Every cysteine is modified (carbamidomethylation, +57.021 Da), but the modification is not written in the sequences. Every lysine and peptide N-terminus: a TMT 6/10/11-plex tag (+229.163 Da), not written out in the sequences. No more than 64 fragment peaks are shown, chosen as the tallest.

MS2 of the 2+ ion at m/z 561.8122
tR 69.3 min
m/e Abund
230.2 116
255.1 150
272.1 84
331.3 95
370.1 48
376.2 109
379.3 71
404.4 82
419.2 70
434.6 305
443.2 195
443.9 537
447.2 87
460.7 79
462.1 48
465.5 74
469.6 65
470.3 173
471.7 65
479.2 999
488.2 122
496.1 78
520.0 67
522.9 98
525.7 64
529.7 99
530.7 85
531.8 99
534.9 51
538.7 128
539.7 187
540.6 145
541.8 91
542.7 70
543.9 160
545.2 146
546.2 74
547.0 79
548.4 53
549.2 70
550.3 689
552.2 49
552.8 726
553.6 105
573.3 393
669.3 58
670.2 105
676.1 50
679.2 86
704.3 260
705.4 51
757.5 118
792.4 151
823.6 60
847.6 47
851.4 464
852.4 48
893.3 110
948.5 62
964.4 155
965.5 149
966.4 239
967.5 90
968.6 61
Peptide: TLEMFPR, probability 99%
Mods: only the fixed ones
Formula: C48[13C]4H84N11[15N]O13S
Theoretical neutral mass: 1121.6106 Da
Explained intensity: 36%
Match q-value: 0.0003
Protein's organism: Homo sapiens
Observed mass: 1121.610 Da
Cleavage: one end was not made by the enzyme
Assigned peaks: 552.8 p-18^2, 550.3 y4, 851.4 b5, 573.3 b3, 704.3 b4, 792.4 y6, 255.1 y2-17, 545.2 a3, 331.3 b1, 679.2 y5, 272.1 y2, 419.2 y3, 948.5 b6, 705.4 b4+i, 852.4 b5+i

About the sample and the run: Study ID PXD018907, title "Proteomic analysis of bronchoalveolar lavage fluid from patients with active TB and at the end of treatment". In terms of species, the sample is from Homo sapiens. Conditions of this sample: material: bronchoalveolar lavage fluid supernatant; mixed groups: active TB pretreatment and end of treatment in one TMT set; extract: albumin and IgG depleted, C18 StageTip fractionated peptides; fraction: fraction 4. The peptides come from proteins digested with trypsin. The measurements used Orbitrap Fusion Lumos as the mass spectrometer and CID for fragmentation. Low-resolution MS/MS; allow 0.5 m/z on fragment masses.